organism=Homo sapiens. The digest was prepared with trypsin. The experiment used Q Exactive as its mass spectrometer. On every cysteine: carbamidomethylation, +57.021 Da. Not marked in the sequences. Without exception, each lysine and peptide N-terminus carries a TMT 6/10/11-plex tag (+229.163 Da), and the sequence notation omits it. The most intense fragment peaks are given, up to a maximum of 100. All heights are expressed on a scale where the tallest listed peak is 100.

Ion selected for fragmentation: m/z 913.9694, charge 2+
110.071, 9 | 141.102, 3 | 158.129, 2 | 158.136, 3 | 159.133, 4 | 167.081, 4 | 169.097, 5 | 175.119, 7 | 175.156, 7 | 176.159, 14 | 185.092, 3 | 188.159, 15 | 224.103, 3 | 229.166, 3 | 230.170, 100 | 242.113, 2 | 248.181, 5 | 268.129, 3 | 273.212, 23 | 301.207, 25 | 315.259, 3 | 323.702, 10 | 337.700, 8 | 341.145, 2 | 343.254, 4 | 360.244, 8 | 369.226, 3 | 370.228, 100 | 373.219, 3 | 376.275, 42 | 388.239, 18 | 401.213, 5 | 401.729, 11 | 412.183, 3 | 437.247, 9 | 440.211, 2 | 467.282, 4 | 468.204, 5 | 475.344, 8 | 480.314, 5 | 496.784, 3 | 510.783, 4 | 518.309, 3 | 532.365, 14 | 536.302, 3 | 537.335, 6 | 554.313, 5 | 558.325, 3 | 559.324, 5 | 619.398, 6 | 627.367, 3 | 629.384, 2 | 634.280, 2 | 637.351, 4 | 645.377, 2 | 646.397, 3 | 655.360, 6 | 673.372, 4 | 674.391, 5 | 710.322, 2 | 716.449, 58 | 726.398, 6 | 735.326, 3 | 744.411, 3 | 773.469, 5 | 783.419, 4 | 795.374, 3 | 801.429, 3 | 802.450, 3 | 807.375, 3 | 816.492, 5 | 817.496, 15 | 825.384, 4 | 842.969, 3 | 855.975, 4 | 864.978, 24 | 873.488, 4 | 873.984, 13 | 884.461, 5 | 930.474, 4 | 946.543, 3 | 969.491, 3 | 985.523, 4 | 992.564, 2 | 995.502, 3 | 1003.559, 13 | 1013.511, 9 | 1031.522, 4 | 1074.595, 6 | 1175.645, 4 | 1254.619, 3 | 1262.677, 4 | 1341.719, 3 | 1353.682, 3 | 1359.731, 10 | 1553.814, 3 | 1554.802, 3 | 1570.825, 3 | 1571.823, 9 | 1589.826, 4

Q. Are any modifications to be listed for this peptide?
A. Yes, as follows: phosphorylation on S2.

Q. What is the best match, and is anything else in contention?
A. AS[+79.9663]PSTAGETPSGVK
Certainty: 99%

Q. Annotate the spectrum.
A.
m/z 376.275: y1+
m/z 475.344: y2+
m/z 532.365: y3+
m/z 619.398: y4+
m/z 716.449: y5+
m/z 817.496: y6+
m/z 946.543: y7+
m/z 1003.559: y8+
m/z 1074.595: y9+
m/z 1175.645: y10+
m/z 1262.677: y11+
m/z 1359.731: y12+
m/z 301.207: b1+
m/z 468.204: b2+
m/z 1341.719: y12-H2O+
m/z 370.228: b2-H3PO4+
m/z 467.282: b3-H3PO4+
m/z 554.313: b4-H3PO4+
m/z 634.280: b4-H2O+
m/z 655.360: b5-H3PO4+
m/z 735.326: b5-H2O+
m/z 726.398: b6-H3PO4+
m/z 783.419: b7-H3PO4+
m/z 1013.511: b9-H3PO4+
m/z 1254.619: b12-H3PO4+
m/z 1353.682: b13-H3PO4+
m/z 273.212: a1+
m/z 440.211: a2+
m/z 864.978: precursor-H3PO4++
m/z 167.081: internal-PS-H2O
m/z 185.092: internal-PS
m/z 224.103: internal-PSG-H2O
m/z 242.113: internal-PSG
m/z 230.170: intact tag

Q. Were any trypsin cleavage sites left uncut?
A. It has none.

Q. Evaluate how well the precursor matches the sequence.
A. By calculation the m/z is 913.9687, which means an error of +0.8 ppm.